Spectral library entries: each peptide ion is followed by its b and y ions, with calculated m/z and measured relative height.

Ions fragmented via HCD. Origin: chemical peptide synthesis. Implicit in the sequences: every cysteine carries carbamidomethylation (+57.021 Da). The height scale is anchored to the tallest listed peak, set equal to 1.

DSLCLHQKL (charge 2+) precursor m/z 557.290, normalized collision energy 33
132.102 0.09 (y1), 203.066 0.51 (b2), 260.197 0.36 (y2), 316.150 0.14 (b3), 388.255 0.26 (y3), 399.718 0.30 (y6++), 456.260 0.36 (y7++), 476.181 0.19 (b4)
491.742 0.06 (b8++), 499.776 0.25 (y8++), 525.314 0.64 (y4), 589.265 0.03 (b5), 638.398 0.37 (y5), 726.324 0.17 (b6), 798.429 1.00 (y6), 854.383 0.12 (b7)
911.513 0.28 (y7), 982.477 0.03 (b8)

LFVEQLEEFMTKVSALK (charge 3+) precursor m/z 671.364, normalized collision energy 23
261.160 0.36 (b2), 360.228 0.06 (b3), 489.271 0.02 (b4), 512.797 0.02 (y9++), 617.329 0.02 (b5), 641.839 0.07 (y11++), 698.381 0.12 (y12++), 762.411 0.15 (y13++)
826.932 0.38 (y14++), 876.466 1.00 (y15++), 950.000 0.17 (y16++)

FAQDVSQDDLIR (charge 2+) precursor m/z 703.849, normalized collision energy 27
175.119 0.14 (y1), 219.113 0.22 (b2), 288.203 0.06 (y2), 347.171 0.16 (b3), 401.287 0.09 (y3), 423.719 0.04 (y7++), 462.198 0.27 (b4), 516.314 0.09 (y4)
561.267 0.11 (b5), 594.796 0.18 (y10++), 630.315 0.04 (y11++), 631.341 0.19 (y5), 648.299 0.02 (b6), 759.400 0.18 (y6), 846.432 1.00 (y7), 945.500 0.26 (y8)
1060.527 0.42 (y9), 1188.585 0.11 (y10), 1259.623 0.03 (y11)

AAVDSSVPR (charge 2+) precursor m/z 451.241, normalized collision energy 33
143.081 0.24 (b2), 175.119 0.08 (y1), 242.150 0.04 (b3), 272.172 0.17 (y2), 357.177 0.02 (b4), 371.240 0.06 (y3), 458.272 0.17 (y4), 545.304 0.71 (y5)
660.331 1.00 (y6), 759.400 0.28 (y7), 830.437 0.03 (y8)

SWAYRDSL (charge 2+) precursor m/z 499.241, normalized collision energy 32
132.102 0.02 (y1), 274.119 0.18 (b2), 490.262 0.04 (y4), 653.325 0.20 (y5), 724.362 1.00 (y6), 779.347 0.01 (b6), 910.442 0.02 (y7)

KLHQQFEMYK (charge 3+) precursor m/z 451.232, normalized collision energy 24
147.113 0.59 (y1), 190.126 0.04 (b3++), 242.186 0.03 (b2), 254.156 0.33 (b4++), 310.176 0.55 (y2), 318.185 0.23 (b5++), 359.167 0.06 (y5++), 379.245 0.50 (b3)
391.719 0.15 (b6++), 441.217 0.53 (y3), 456.240 0.53 (b7++), 487.226 0.25 (y7++), 507.304 0.04 (b4), 521.761 0.39 (b8++), 555.755 0.41 (y8++), 570.259 0.76 (y4)
603.292 0.11 (b9++), 612.298 0.72 (y9++), 635.362 0.06 (b5), 717.328 1.00 (y5), 845.386 0.24 (y6), 911.473 0.10 (b7), 973.445 0.11 (y7), 1042.514 0.17 (b8)

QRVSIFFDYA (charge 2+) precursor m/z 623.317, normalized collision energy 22
253.118 0.38 (y2), 285.167 0.04 (b2), 366.214 0.03 (b6++), 368.145 0.10 (y3), 384.235 0.02 (b3), 439.748 0.03 (b7++), 471.267 0.03 (b4), 497.261 0.64 (b8++)
515.214 0.08 (y4), 578.793 0.20 (b9++), 584.352 0.19 (b5), 662.282 0.05 (y5), 731.420 0.27 (b6), 878.488 0.26 (b7), 993.515 1.00 (b8)

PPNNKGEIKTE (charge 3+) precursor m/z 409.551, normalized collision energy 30
148.060 0.31 (y1), 195.113 0.06 (b2), 249.108 0.36 (y2), 309.156 0.09 (b3), 369.182 0.08 (b7++), 377.203 0.51 (y3), 423.199 0.11 (b4), 425.725 0.06 (b8++)
489.772 0.13 (b9++), 490.287 0.23 (y4), 516.770 0.17 (y9++), 540.296 0.04 (b10++), 551.294 0.14 (b5), 565.296 1.00 (y10++), 619.330 0.06 (y5), 676.351 0.27 (y6)
737.358 0.06 (b7), 804.446 0.06 (y7), 850.442 0.07 (b8), 918.489 0.05 (y8), 1032.532 0.05 (y9)

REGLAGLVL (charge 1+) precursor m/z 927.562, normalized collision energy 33
286.151 0.52 (b2), 456.257 0.21 (b4), 527.294 0.34 (b5), 584.315 0.30 (b6), 697.399 0.44 (b7), 796.468 1.00 (b8)

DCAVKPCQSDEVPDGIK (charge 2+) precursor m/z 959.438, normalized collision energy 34
147.113 0.14 (y1), 260.197 0.02 (y2), 276.065 0.30 (b2), 317.218 0.24 (y3), 347.102 0.88 (b3), 432.245 0.03 (y4), 446.170 0.11 (b4), 529.298 0.67 (y5)
628.366 0.10 (y6), 672.809 0.06 (y12++), 736.856 0.14 (y13++), 757.409 0.08 (y7), 959.468 1.00 (y9), 1046.439 0.02 (b9), 1087.527 0.02 (y10), 1161.466 0.02 (b10)
1290.509 0.06 (b11), 1344.610 0.41 (y12), 1389.577 0.07 (b12), 1472.705 0.06 (y13)

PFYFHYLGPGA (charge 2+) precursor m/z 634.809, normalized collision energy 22
147.076 0.04 (y2), 244.129 0.85 (y3), 245.128 0.51 (b2), 301.151 0.88 (y4), 408.192 0.15 (b3), 512.748 0.08 (y9++), 513.248 0.27 (b8++), 561.774 0.13 (b9++)
577.298 0.19 (y6), 590.285 0.45 (b10++), 692.319 0.32 (b5), 714.357 0.10 (y7), 855.382 0.21 (b6), 861.425 0.20 (y8), 968.466 0.68 (b7), 1024.489 0.60 (y9)
1025.488 1.00 (b8), 1171.557 0.17 (y10)

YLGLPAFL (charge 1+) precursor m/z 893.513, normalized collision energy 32
132.102 0.01 (y1), 277.155 0.45 (b2), 279.170 0.80 (y2), 334.176 1.00 (b3), 350.207 0.08 (y3), 447.260 0.77 (y4), 560.344 0.03 (y5), 615.350 0.01 (b6)

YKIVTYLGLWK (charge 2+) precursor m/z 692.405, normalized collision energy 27
147.113 0.06 (y1), 292.166 0.73 (b2), 333.192 0.11 (y2), 405.250 0.40 (b3), 446.276 0.03 (y3), 503.298 0.12 (y4), 504.318 0.14 (b4), 605.366 0.05 (b5)
610.874 0.20 (y10++), 616.382 0.07 (y5), 768.429 0.02 (b6), 779.445 0.14 (y6), 880.493 0.44 (y7), 881.513 0.21 (b7), 938.535 0.02 (b8), 979.561 0.72 (y8)
1051.619 0.05 (b9), 1092.645 1.00 (y9), 1220.740 0.02 (y10), 1237.698 0.03 (b10)

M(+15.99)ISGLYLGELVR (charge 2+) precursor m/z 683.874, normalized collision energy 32
175.119 0.15 (y1), 261.127 0.46 (b2), 274.187 0.05 (y2), 348.159 0.21 (b3), 387.271 0.10 (y3), 405.180 0.14 (b4), 516.314 0.04 (y4), 518.264 0.05 (b5)
573.336 0.40 (y5), 681.328 0.02 (b6), 686.420 0.32 (y6), 849.483 0.51 (y7), 962.567 0.10 (y8), 1019.588 0.39 (y9), 1106.620 1.00 (y10), 1219.704 0.05 (y11)